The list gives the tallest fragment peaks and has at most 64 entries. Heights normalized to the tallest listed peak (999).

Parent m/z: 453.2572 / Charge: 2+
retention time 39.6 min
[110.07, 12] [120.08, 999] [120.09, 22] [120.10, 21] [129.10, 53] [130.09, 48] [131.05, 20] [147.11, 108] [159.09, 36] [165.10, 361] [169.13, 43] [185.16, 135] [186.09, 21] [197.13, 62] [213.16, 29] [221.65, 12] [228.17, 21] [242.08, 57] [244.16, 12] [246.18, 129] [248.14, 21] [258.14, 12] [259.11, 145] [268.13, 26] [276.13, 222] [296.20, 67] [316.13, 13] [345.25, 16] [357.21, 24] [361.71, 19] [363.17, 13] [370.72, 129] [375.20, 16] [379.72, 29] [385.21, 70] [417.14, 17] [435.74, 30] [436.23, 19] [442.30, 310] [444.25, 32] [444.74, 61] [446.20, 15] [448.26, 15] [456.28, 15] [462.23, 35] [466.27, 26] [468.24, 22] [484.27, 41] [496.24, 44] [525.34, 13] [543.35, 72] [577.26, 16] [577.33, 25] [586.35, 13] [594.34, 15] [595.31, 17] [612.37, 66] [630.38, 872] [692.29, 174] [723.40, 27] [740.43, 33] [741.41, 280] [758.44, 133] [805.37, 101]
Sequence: FQSTPVVK, 0.99
Chemical formula: C42H68N10O12
Theoretical neutral mass: 904.5018 Da
Precursor error: -2.2 ppm
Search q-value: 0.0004
Precursor neutral mass: 904.500 Da
Specificity: one end was not made by the enzyme
Fragment matches: {"147.11": "y1", "246.18": "y2", "345.25": "y3", "442.30": "y4", "221.65": "y4^2", "543.35": "y5", "630.38": "y6", "758.44": "y7", "379.72": "y7^2", "276.13": "b2", "363.17": "b3", "129.10": "y1-H2O", "130.09": "y1-NH3", "228.17": "y2-H2O", "525.34": "y5-H2O", "612.37": "y6-H2O", "740.43": "y7-H2O", "741.41": "y7-NH3", "370.72": "y7-H2O^2", "259.11": "b2-NH3", "446.20": "b4-H2O", "248.14": "a2", "444.25": "parent-H2O^2", "444.74": "parent-NH3^2", "169.13": "internal-PV-CO", "197.13": "internal-PV", "296.20": "internal-PVV", "385.21": "internal-STPV", "120.08": "immonium F"}

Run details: Species in the dataset: Yarrowia lipolytica and Rhodotorula toruloides. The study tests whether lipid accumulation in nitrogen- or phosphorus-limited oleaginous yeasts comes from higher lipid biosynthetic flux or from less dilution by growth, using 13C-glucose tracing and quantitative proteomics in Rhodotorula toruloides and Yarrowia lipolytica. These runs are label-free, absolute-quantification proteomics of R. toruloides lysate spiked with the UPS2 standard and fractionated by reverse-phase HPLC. Experimental condition: strain: IFO0880; material: cells; method: label-free data-dependent acquisition, Orbitrap Fusion Lumos. Proteins were subjected to digestion with trypsin. Fragmentation used: HCD.